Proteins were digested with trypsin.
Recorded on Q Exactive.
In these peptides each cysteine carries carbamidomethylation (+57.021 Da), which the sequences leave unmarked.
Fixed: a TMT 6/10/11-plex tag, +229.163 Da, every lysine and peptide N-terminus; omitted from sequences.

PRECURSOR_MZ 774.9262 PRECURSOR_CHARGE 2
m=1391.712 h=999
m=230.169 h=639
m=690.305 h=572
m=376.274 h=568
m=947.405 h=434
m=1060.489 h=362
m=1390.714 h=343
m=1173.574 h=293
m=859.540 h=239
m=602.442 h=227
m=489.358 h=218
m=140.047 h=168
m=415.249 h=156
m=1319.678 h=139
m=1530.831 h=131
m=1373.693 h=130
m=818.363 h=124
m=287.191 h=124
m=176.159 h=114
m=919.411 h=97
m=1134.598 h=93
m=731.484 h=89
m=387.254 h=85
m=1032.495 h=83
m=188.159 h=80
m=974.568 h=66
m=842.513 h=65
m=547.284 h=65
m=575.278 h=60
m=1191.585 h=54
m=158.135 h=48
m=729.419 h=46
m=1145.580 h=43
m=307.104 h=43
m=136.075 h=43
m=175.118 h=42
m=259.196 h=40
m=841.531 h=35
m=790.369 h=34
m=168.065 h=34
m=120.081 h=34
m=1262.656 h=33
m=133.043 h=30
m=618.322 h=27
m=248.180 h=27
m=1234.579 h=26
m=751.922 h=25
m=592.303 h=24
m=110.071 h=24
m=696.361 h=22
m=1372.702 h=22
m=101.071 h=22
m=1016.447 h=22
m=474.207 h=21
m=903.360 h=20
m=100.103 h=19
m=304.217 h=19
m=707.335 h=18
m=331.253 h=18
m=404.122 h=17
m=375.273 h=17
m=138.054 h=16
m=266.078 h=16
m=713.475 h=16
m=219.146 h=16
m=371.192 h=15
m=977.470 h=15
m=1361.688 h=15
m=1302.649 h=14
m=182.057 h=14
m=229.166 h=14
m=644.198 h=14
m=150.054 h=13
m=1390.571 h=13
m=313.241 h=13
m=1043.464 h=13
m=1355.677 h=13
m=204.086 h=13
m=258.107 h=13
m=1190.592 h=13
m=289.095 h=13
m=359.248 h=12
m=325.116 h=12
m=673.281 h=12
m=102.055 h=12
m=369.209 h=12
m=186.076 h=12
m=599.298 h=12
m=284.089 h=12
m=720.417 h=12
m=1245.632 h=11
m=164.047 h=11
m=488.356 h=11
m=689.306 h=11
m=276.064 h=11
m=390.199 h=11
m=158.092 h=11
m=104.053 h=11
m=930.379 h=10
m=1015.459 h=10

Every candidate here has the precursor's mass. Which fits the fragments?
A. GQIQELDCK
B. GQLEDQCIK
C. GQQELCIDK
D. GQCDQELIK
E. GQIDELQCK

D (GQCDQELIK).

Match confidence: firm
Annotated peaks:
| m/z | ion |
|---|---|
| 101.07 | Imm-Q |
| 102.06 | Imm-E |
| 133.04 | Imm-C(cam) |
| 230.17 | intact tag |
| 258.11 | QE internal |
| 259.20 | a1 |
| 276.06 | CD internal |
| 287.19 | b1 |
| 289.10 | QC internal |
| 359.25 | y1-17 |
| 371.19 | QEL internal |
| 376.27 | y1 |
| 387.25 | a2 |
| 404.12 | QCD internal |
| 415.25 | b2 |
| 489.36 | y2 |
| 547.28 | a3 |
| 575.28 | b3 |
| 602.44 | y3 |
| 673.28 | b4-17 |
| 690.31 | b4 |
| 713.48 | y4-18 |
| 731.48 | y4 |
| 790.37 | a5 |
| 818.36 | b5 |
| 841.53 | y5-18 |
| 842.51 | y5-17 |
| 859.54 | y5 |
| 919.41 | a6 |
| 930.38 | b6-17 |
| 947.41 | b6 |
| 974.57 | y6 |
| 1032.50 | a7 |
| 1043.46 | b7-17 |
| 1060.49 | b7 |
| 1134.60 | y7 |
| 1145.58 | a8 |
| 1173.57 | b8 |
| 1245.63 | y8-17 |
| 1262.66 | y8 |